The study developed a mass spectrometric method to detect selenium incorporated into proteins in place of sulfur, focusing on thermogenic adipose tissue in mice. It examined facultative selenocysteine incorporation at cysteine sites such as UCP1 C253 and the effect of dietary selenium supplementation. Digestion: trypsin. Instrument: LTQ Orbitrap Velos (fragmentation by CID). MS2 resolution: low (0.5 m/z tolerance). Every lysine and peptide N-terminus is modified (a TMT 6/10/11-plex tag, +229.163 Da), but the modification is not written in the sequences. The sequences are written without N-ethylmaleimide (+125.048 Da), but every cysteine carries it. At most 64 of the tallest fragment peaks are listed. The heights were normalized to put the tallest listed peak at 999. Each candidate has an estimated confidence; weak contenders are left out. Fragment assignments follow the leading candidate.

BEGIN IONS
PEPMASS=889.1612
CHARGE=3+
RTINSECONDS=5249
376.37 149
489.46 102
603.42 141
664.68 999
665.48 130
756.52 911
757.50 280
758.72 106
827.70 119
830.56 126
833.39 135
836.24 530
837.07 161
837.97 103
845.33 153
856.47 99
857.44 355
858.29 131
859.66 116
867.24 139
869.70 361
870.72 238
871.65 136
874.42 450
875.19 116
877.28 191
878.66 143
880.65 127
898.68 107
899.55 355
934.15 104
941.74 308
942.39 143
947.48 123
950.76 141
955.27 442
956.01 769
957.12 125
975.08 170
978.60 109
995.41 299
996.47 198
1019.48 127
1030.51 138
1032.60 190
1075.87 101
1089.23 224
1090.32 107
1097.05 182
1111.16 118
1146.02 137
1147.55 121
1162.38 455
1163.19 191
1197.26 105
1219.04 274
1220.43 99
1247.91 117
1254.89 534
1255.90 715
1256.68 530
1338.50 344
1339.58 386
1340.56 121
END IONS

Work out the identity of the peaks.
376.37 = y1+ +K | 489.46 = y2+ +L | 756.52 = y5+ +PGL | 869.70 = y6+ +L | 664.68 = y8++ +TK | 836.24 = y10++ +CD | 975.08 = y12++ +YD | 1097.05 = y14++ +EN | 1162.38 = y15++ +M | 603.42 = b3+ +IME | 995.41 = b6+ +NYD | 1338.50 = b8+ +CD | 955.27 = b11++ +TKL | 1089.23 = b14++ +PGL | 1146.02 = b15++ +L | 757.50 = y5+ isotope | 870.72 = y6+ isotope | 996.47 = b6+ isotope

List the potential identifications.
IMENYDCDTKLPGLLK
Confidence: 0.99

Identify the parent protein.
ATP-binding cassette sub-family F member 3 (Abcf3, Q8K268), residues 96 to 111.

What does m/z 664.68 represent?
m/z 664.68 is labelled y8++, which refers to the last 8 residues (TKLPGLLK), charge 2+.

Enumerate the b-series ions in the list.
b3, b6, b8, b11, b14 and b15.

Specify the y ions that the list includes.
y1, y2, y5, y6, y8, y10, y12, y14 and y15.